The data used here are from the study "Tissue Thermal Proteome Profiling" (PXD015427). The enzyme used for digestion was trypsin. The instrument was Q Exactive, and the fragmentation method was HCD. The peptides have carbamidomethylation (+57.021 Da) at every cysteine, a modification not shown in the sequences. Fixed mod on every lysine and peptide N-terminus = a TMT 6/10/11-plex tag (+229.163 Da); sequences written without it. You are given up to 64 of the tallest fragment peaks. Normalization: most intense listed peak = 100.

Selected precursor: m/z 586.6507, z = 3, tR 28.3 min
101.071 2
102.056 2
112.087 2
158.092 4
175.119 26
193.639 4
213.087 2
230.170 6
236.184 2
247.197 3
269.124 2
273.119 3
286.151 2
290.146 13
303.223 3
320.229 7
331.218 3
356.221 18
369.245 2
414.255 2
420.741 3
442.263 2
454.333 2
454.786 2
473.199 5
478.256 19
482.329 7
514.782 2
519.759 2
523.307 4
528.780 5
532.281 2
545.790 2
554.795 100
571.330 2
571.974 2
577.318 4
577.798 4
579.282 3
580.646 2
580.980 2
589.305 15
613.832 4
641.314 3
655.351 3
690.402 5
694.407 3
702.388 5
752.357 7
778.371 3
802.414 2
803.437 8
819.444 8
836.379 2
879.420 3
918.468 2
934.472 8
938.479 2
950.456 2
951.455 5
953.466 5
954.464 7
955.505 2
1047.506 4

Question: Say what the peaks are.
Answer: 175.119 = y1 +R | 532.281 = y4 +TQQ | 589.305 = y5 +G | 702.388 = y6 +I | 803.437 = y7 +T | 918.468 = y8 +D | 1047.506 = y9 +E | 193.639 = b1^2 +R | 356.221 = b4^2 +IPD | 420.741 = b5^2 +E | 955.505 = b6 +D | 478.256 = b6^2 | 528.780 = b7^2 +T | 613.832 = b9^2 +IG | 158.092 = y1-17 | 286.151 = y2-17 | 482.329 = b2-17 | 694.407 = b4-17 | 938.479 = b6-17 | 655.351 = b10-18^2 | 580.646 = p-18^3 | 580.980 = p-17^3 | 101.071 = imm(Q) | 102.056 = imm(E) | 112.087 = imm(R-17) | 230.170 = tag ion

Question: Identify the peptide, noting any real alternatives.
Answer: RIPDEDTIGTQQR
Reliability: very high

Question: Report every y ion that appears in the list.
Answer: y1, y4, y5, y6, y7, y8 and y9.

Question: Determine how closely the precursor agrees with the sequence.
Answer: That is an error of +1.8 ppm, since the calculated m/z is 586.6496.

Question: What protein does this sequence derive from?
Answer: R3H domain containing 1 (R3hdm1, F1LNT3), residues 314 to 326.

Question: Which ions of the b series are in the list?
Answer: b1, b4, b5, b6, b7 and b9.